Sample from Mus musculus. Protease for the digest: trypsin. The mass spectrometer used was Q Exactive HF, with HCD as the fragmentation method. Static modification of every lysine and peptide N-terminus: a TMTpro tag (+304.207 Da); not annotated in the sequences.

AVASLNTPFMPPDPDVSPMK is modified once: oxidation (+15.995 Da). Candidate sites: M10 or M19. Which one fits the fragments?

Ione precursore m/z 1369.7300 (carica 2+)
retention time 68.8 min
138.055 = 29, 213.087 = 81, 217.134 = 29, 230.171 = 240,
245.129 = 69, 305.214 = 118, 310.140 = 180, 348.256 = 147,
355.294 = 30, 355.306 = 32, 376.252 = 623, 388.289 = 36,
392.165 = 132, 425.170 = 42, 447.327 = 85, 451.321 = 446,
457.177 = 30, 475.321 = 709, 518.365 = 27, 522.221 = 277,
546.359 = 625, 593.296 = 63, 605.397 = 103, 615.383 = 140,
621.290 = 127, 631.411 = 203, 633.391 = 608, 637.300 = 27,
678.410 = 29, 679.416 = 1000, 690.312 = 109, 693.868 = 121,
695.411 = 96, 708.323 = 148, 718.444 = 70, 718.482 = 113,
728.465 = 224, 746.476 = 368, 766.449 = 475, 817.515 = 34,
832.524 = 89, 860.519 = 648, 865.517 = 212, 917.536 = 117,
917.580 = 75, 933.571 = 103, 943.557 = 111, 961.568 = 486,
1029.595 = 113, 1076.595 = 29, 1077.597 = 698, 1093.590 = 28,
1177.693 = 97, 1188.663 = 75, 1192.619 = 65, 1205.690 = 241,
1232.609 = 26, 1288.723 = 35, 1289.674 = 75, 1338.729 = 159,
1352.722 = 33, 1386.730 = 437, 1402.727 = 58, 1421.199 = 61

Assigned site M10: AVASLNTPFM(+15.99)PPDPDVSPMK. M10, not M19, is consistent with y3 at 679.416, y4 at 766.449 and y7 at 1077.597.

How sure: high
Peak assignments: y1 +K at 451.321, y3 +PM at 679.416, y4 +S at 766.449, y5 +V at 865.517, y7 +PD at 1077.597, y8 +D at 1192.619, y9 +P at 1289.674, y10 +P at 1386.730, y10^2 at 693.868, b1 +A at 376.252, b2 +V at 475.321, b3 +A at 546.359, b4 +S at 633.391, b5 +L at 746.476, b6 +N at 860.519, b7 +T at 961.568, b9 +PF at 1205.690, b10 +M(+15.99) at 1352.722, b4-18 at 615.383, b5-18 at 728.465, b7-18 at 943.557, b9-17 at 1188.663, b10-64 at 1288.723, a1 at 348.256, a2 at 447.327, a3 at 518.365, a4 at 605.397, a5 at 718.482, a6 at 832.524, a7 at 933.571, a9 at 1177.693, internal PD at 213.087, internal PF-28 at 217.134, internal PF at 245.129, internal PPD at 310.140, internal PFM(+15.99) at 392.165, internal PDPD at 425.170, internal M(+15.99)PPD at 457.177, internal PPDPD at 522.221, internal PPDPDV at 621.290, tag ion at 305.214